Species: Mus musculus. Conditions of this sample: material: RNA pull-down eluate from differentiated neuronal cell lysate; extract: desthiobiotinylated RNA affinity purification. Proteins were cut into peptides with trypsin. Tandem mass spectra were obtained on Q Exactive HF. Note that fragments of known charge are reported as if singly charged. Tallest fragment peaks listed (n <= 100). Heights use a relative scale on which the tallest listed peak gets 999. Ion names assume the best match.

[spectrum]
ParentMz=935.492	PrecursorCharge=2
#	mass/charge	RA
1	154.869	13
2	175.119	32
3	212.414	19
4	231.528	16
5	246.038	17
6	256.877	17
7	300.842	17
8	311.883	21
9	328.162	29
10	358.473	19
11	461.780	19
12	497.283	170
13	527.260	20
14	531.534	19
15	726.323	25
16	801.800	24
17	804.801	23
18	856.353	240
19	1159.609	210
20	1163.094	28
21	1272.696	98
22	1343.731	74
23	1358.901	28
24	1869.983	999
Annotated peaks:
- parent, 1869.98
- y12, 1159.61
- y5, 497.28
- y13, 1272.70
- y14, 1343.73
- y1, 175.12
- b4, 328.16
- b7, 527.26
Suggested sequence: AGAQGAAAITTSGSTKPPGAR (prob. 90%)
Monoisotopic mass: 1868.9704 Da
Bond coverage: 6 of 20
Source protein: NAC-alpha domain-containing protein 1 (Nacad, Q5SWP3)
Species: Mus musculus
Measured neutral mass: 1868.969 Da
Residues whose order the peaks leave open: A1-Q4, G5-A7, T10-K16, P17-A20